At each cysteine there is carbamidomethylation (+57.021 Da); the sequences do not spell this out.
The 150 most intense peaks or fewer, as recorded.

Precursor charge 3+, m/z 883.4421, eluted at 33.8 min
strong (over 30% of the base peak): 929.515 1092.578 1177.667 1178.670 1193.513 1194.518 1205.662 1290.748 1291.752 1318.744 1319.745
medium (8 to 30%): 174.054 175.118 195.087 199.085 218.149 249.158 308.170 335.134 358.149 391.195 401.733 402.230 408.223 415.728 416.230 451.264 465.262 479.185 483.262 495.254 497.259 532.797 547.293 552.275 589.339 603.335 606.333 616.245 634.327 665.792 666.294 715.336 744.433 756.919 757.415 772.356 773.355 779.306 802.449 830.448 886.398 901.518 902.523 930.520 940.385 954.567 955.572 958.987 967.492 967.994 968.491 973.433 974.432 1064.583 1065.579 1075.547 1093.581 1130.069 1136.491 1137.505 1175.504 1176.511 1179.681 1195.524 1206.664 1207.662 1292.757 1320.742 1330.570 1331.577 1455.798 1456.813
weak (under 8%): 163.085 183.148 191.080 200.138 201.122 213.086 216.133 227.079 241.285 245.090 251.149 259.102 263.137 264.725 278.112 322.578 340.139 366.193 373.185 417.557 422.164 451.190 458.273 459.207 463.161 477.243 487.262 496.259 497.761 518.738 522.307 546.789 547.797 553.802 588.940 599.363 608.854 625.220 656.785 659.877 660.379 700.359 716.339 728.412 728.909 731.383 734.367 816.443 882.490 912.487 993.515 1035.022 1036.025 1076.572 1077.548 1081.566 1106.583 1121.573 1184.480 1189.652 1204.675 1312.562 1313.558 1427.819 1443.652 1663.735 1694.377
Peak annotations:
mz,ion
195.087,HG internal
200.138,y2-18
201.122,y2-17
216.133,b2
218.149,y2
251.149,LH internal
259.102,SGN internal
263.137,VY internal
278.112,NY internal
308.170,LHG internal
335.134,GNY internal
358.149,HGY internal
366.193,b6(2+)
391.195,y3-17
408.223,y3
415.728,b7(2+)
416.230,b7(2+) 13C
422.164,YSGN internal
465.262,b8(2+)
477.243,y4-18
487.262,b4
495.254,y4
496.259,y4 13C
546.789,b9(2+)
547.293,KDRF internal
552.275,y5
603.335,b10(2+)
606.333,a5
634.327,b5
656.785,y12-18(2+)
659.877,b11(2+)
660.379,b11(2+) 13C
665.792,y12(2+)
666.294,y12(2+) 13C
715.336,y6
716.339,y6 13C
728.412,b12(2+)
728.909,b12(2+) 13C
731.383,b6
756.919,b13(2+)
757.415,b13(2+) 13C
802.449,a7
830.448,b7
886.398,y8
901.518,a8
902.523,a8 13C
912.487,b8-17
929.515,b8
930.520,b8 13C
958.987,b17-17(2+)
967.492,b17(2+)
967.994,b17(2+) 13C
968.491,b17(2+) 13C2
973.433,y9
974.432,y9 13C
1064.583,a9
1065.579,a9 13C
1075.547,b9-17
1077.548,b19(2+)
1092.578,b9
1093.581,b9 13C
1136.491,y10
1175.504,y11-18
1176.511,y11-18 13C
1177.667,a10
1178.670,a10 13C
1179.681,a10 13C2
1193.513,y11
1194.518,y11 13C
1195.524,y11 13C2
1205.662,b10
1206.664,b10 13C
1207.662,b10 13C2
1290.748,a11
1291.752,a11 13C
1292.757,a11 13C2
1312.562,y12-18
1313.558,y12-17
1318.744,b11
1319.745,b11 13C
1320.742,b11 13C2
1330.570,y12
1331.577,y12 13C
1443.652,y13
1455.798,b12
1456.813,b12 13C
First choice: SKDRFPVVYLLHGYSGNYGSW[+3.9949]AK, probability 90%
Error: -5.2 ppm
Matched intensity: 75%
Bonds covered: 18 of 22
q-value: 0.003
Protein match: Candidate esterase Carbohydrate esterase family 1 (Fjoh_4810, A5FAG7)
Position in protein: 49-71
Observed mass: 2647.304 Da
Residues whose order the peaks leave open: S1-K2, D3-R4, G16-N17, A22-K23

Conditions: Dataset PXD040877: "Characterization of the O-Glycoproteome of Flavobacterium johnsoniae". The sample originates from Flavobacterium johnsoniae UW101. The sample: strain: UW101; material: soluble fraction; extract: SDS-PAGE gel bands, trypsin digest. The enzyme used for digestion was trypsin. Instrument: Orbitrap Fusion Lumos.